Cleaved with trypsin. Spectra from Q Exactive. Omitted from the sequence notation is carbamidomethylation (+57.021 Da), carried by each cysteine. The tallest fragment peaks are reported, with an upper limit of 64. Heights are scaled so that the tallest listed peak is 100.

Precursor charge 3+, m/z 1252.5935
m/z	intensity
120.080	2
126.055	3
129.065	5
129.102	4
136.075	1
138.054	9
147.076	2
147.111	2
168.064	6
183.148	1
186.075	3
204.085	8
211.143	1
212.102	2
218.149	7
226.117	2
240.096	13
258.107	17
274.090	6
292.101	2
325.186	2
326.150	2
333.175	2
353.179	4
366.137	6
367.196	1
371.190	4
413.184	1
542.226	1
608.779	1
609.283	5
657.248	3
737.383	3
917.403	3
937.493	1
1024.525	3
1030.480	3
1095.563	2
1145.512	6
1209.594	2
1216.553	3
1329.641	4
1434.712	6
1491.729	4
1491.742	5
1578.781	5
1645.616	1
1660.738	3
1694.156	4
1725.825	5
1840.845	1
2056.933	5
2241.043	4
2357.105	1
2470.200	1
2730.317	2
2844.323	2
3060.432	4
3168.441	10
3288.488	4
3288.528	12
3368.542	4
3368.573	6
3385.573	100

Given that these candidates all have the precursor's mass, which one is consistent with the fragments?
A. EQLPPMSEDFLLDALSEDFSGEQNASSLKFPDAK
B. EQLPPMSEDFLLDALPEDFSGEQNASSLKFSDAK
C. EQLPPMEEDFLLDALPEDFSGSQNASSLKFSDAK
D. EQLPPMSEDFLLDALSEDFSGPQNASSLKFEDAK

D.

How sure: 99%
Ion assignments: 147.111: y1 | 218.149: y2 | 333.175: y3 | 609.283: y5 | 737.383: y6 | 937.493: y8 | 1024.525: y9 | 1095.563: y10 | 1209.594: y11 | 1434.712: y13 | 1491.742: y14 | 1578.781: y15 | 1725.825: y16 | 1840.845: y17 | 2056.933: y19 | 2241.043: y21 | 2844.323: y26 | 3060.432: y28 | 3288.528: y30 | 3385.573: y31 | 258.107: b2 | 371.190: b3 | 129.102: y1-H2O | 3368.542: y31-NH3 | 240.096: b2-H2O | 353.179: b3-H2O | 183.148: LP-CO internal | 211.143: LP internal | 226.117: PQ internal | 326.150: PPM internal | 413.184: PPMS internal | 542.226: PPMSE internal | 657.248: PPMSED internal | 120.080: imm F